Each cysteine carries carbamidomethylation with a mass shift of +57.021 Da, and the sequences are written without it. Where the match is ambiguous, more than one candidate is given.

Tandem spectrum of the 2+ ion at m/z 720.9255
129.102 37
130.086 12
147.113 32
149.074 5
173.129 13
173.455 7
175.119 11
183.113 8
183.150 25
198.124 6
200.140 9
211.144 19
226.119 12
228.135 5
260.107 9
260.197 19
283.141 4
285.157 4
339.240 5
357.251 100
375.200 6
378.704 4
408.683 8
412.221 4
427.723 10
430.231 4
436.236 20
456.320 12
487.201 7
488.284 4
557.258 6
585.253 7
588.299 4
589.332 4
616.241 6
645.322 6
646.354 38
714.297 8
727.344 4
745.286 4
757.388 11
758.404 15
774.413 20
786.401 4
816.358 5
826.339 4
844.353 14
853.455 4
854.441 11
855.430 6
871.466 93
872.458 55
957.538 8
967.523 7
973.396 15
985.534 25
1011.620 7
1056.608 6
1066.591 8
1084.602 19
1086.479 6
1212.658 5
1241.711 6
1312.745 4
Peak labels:
147.11	y1
260.20	y2
357.25	y3
456.32	y4
1011.62	y10
1241.71	y12
1312.75	y13
200.14	b2
430.23	b4
588.30	b6
645.32	b7
758.40	b8
872.46	b9
985.53	b10
1084.60	b11
129.10	y1-H2O
130.09	y1-NH3
339.24	y3-H2O
183.11	b2-NH3
412.22	b4-H2O
854.44	b9-H2O
855.43	b9-NH3
427.72	b9-H2O++
967.52	b10-H2O
1066.59	b11-H2O
957.54	a10
1056.61	a11
183.15	int(PL-CO)
211.14	int(PL)
228.14	int(IN)
285.16	int(GIN)
First choice: KATEGTGINIVPLK (secure, 99%)
Mods: none
Elemental formula: C64H113N17O20
Precursor mass error: +1.2 ppm
Backbone bonds with an ion: 11 of 13
Organism: Fusobacterium nucleatum
Neutral mass: 1439.836 Da
Order taken from the database: T3-E4, G5-T6

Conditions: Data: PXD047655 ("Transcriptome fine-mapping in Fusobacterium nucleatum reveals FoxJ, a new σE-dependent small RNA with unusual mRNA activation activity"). The sample was sourced from Fusobacterium nucleatum subsp. nucleatum ATCC 23726. Conditions of this sample: strain: ATCC 23726; material: cells; genome: NZ_CP028109.1. Peptides were produced with trypsin as the protease. Spectra were recorded on Orbitrap Fusion using HCD fragmentation.